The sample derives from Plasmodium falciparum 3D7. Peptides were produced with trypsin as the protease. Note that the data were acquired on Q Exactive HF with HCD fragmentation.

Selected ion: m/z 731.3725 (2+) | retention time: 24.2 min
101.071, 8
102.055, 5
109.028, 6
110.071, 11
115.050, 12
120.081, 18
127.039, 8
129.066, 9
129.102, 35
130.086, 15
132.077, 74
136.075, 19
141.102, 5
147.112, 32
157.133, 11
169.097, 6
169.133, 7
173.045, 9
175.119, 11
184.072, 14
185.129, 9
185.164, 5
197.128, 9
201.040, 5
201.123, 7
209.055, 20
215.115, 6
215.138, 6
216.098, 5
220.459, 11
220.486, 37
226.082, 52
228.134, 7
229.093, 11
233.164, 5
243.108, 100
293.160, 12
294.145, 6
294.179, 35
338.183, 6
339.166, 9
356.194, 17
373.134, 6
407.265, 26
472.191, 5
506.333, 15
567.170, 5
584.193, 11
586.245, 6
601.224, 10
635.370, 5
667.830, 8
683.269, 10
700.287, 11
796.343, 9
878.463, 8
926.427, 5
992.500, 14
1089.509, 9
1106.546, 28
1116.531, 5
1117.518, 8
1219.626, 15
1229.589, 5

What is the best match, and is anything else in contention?
NQINNNEEVIFK (99%)

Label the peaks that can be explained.
101.071 (imm(Q)); 102.055 (imm(E)); 120.081 (imm(F)); 129.102 (y1-H2O); 130.086 (y1-NH3); 147.112 (y1); 215.115 (a2); 226.082 (b2-NH3); 228.134 (internal IN); 229.093 (internal NN); 243.108 (b2); 294.179 (y2); 338.183 (b3-H2O); 339.166 (b3-NH3); 356.194 (b3); 373.134 (internal NEE); 407.265 (y3); 506.333 (y4); 635.370 (y5); 878.463 (y7); 992.500 (y8); 1089.509 (y9-NH3); 1106.546 (y9); 1219.626 (y10)

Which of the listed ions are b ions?
b2 and b3.

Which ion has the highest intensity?
At m/z 243.108: b2, corresponding to the first 2 residues (NQ), charge 1+.